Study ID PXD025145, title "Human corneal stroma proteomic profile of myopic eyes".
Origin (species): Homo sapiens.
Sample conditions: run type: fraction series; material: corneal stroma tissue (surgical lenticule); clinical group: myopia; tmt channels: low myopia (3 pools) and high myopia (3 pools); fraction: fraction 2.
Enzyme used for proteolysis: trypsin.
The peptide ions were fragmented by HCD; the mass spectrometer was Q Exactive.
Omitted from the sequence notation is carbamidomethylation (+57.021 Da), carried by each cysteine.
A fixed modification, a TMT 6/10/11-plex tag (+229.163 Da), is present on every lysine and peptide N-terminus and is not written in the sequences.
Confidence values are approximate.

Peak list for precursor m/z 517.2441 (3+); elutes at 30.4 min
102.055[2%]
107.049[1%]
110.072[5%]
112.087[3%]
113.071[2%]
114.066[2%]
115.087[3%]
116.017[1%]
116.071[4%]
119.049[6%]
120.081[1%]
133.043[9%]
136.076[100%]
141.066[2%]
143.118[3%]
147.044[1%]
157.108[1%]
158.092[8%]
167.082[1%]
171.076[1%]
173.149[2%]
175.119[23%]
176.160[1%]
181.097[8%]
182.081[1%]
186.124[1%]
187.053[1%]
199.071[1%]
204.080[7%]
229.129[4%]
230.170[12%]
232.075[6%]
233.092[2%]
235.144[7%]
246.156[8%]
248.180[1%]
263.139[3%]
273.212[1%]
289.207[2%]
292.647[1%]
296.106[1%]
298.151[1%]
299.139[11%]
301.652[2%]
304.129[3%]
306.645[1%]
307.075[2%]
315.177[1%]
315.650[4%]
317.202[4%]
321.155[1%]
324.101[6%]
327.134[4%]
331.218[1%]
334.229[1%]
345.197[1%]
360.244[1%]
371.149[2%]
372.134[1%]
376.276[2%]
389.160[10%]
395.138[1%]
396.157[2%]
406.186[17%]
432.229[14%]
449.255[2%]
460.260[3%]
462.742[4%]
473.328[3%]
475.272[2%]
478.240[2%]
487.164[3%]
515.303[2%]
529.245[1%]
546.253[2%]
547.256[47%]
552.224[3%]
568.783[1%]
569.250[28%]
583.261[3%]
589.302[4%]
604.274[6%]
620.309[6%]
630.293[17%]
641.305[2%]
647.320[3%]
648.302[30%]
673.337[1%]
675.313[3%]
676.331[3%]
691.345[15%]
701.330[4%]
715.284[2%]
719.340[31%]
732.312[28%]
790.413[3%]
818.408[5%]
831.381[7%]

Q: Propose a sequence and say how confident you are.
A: SDDTAVYYCAR
Confidence: 99%
Other candidates: n/a

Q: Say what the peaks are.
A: 175.12 y1, 246.16 y2, 406.19 y3, 569.25 y4, 732.31 y5, 831.38 y6, 317.20 b1, 432.23 b2, 547.26 b3, 648.30 b4, 719.34 b5, 818.41 b6, 157.11 y1-H2O, 158.09 y1-NH3, 229.13 y2-NH3, 389.16 y3-NH3, 552.22 y4-NH3, 715.28 y5-NH3, 529.25 b3-H2O, 630.29 b4-H2O, 701.33 b5-H2O, 289.21 a1, 620.31 a4, 691.35 a5, 790.41 a6, 204.08 int. CA-CO, 232.08 int. CA, 235.14 int. VY-CO, 263.14 int. VY, 296.11 int. YC-CO, 299.14 int. YY-CO, 324.10 int. YC, 327.13 int. YY, 395.14 int. YCA, 487.16 int. YYC, 112.09 imm R-NH3, 133.04 imm C(cam), 136.08 imm Y, 230.17 tag ion